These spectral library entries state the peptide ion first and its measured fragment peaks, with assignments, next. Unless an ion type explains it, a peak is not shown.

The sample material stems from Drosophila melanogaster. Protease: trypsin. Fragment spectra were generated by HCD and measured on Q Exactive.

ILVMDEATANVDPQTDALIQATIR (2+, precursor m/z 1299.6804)
173.092 (3.1) = AT internal
175.119 (14.1) = y1
199.180 (13.0) = a2
213.159 (4.2) = LV internal
215.139 (2.9) = TI internal
226.119 (5.3) = PQ internal
227.175 (33.9) = b2
245.076 (6.6) = DE internal
247.075 (5.9) = MD internal
288.203 (6.4) = y2
298.212 (2.8) = ALI internal
316.113 (10.4) = DEA internal
326.244 (19.0) = b3
346.142 (5.8) = VMD internal
376.117 (7.4) = MDE internal
389.251 (15.5) = y3
401.203 (2.5) = TDAL internal
442.191 (5.3) = DPQT internal
459.224 (4.3) = LVMD internal
460.287 (16.4) = y4
475.185 (4.0) = VMDE internal
554.298 (3.7) = b5-H2O
571.319 (3.2) = y5-NH3
572.314 (5.8) = b5
588.348 (28.5) = y5
626.318 (4.7) = PQTDAL internal
701.428 (15.7) = y6
772.388 (5.6) = b7
814.509 (6.4) = y7
855.428 (7.1) = b8-H2O
873.426 (3.1) = b8
885.551 (25.1) = y8
926.460 (4.2) = b9-H2O
1000.586 (7.1) = y9
1101.619 (6.1) = y10
1157.588 (5.0) = b11
1309.695 (8.7) = y12-NH3
1326.737 (100.0) = y12
1424.735 (2.9) = y13-NH3
1441.767 (32.2) = y13
1540.832 (11.5) = y14
1654.882 (14.0) = y15
1725.907 (7.6) = y16
1726.919 (10.4) = y16 13C
1826.971 (6.4) = y17
1827.962 (8.0) = y17 13C
Conf.: very strong

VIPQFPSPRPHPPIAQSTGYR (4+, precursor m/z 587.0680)
101.071 (21.3) = Q immonium
110.071 (20.2) = H immonium
120.081 (34.3) = F immonium
136.075 (24.4) = Y immonium
175.118 (18.2) = y1
185.164 (100.0) = a2
213.159 (29.0) = b2
373.186 (21.7) = PQF internal
395.201 (6.3) = y3
496.249 (9.2) = y4
496.759 (8.2) = y9^2
536.775 (4.6) = y10-NH3^2
545.287 (41.2) = y10^2
583.282 (19.6) = y5
672.357 (12.9) = PSPRPH internal
711.336 (13.5) = y6
711.699 (7.7) = y19^3
712.035 (11.0) = y19^3 13C
782.377 (23.2) = y7
788.914 (4.8) = y14^2
872.450 (10.5) = y16-NH3^2
880.962 (65.2) = y16^2
945.986 (5.2) = y17-NH3^2
954.492 (50.0) = y17^2
992.514 (13.8) = y9
1010.002 (5.2) = y18-NH3^2
1018.522 (9.4) = y18^2
1089.568 (8.1) = y10
Conf.: very strong